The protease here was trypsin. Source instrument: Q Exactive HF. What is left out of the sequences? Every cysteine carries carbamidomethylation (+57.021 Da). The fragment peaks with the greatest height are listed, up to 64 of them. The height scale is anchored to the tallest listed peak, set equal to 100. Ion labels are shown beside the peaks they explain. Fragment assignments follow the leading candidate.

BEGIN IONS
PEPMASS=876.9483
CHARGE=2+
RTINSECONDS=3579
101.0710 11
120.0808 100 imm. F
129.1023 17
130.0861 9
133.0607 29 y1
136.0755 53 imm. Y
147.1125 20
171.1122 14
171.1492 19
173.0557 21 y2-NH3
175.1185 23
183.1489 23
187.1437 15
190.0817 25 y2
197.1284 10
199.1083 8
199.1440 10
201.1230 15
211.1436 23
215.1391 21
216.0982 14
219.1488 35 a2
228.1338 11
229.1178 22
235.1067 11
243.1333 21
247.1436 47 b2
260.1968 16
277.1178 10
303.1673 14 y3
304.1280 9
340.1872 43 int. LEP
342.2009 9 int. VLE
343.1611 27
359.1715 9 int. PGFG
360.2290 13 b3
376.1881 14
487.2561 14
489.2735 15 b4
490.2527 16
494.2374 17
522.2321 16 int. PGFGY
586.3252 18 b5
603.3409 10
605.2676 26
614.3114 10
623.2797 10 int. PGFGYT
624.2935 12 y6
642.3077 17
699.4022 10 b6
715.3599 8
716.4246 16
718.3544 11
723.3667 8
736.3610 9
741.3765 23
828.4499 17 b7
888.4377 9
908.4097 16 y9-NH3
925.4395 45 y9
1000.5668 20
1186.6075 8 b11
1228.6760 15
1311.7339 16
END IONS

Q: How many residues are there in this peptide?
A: It has 16 residues.

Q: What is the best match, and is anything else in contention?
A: {"FVLEPLEPGFGYTLGN": "99%"}

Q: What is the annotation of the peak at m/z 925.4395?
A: The peak at m/z 925.4395 belongs to y9, i.e. the last 9 residues (PGFGYTLGN), charge 1+.

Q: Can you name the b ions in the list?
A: b2, b3, b4, b5, b6, b7 and b11.

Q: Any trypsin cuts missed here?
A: None.